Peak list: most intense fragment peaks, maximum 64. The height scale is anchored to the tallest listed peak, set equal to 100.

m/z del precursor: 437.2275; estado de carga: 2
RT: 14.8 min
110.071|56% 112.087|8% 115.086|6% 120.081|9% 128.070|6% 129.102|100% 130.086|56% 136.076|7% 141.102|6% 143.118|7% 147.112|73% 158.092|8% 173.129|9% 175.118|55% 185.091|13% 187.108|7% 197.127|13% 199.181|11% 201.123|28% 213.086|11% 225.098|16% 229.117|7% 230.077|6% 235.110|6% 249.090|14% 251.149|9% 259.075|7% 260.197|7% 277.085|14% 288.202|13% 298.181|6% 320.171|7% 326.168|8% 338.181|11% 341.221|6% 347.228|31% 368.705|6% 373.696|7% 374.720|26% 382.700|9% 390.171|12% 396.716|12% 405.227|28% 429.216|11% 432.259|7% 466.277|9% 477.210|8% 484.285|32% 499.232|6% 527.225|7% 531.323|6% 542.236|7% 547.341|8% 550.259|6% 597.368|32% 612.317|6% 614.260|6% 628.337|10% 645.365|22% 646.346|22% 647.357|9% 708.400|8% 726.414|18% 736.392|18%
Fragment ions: [(147.112, "y1"), (260.197, "y2"), (347.228, "y3"), (484.285, "y4"), (597.368, "y5"), (726.414, "y6"), (277.085, "b2"), (390.171, "b3"), (527.225, "b4"), (614.260, "b5"), (129.102, "y1-H2O"), (130.086, "y1-NH3"), (466.277, "y4-H2O"), (708.400, "y6-H2O"), (213.086, "b2-CH4SO"), (259.075, "b2-H2O"), (326.168, "b3-CH4SO"), (550.259, "b5-CH4SO"), (249.090, "a2"), (499.232, "a4"), (405.227, "precursor-CH4SO²⁺"), (320.171, "int. LHS-H2O"), (338.181, "int. LHS"), (110.071, "H immonium")]
Top candidate: M(ox)ELHSLK (prob. 99%)
PTMs: oxidation on M1 | Chemical formula: C37H64N10O12S | Mass error: -2.4 ppm | Measured neutral mass: 872.440 Da | Residues whose order the peaks leave open: none

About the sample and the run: Proteins were subjected to digestion with trypsin. Mass spectrometer Orbitrap Exploris 480, fragmentation HCD.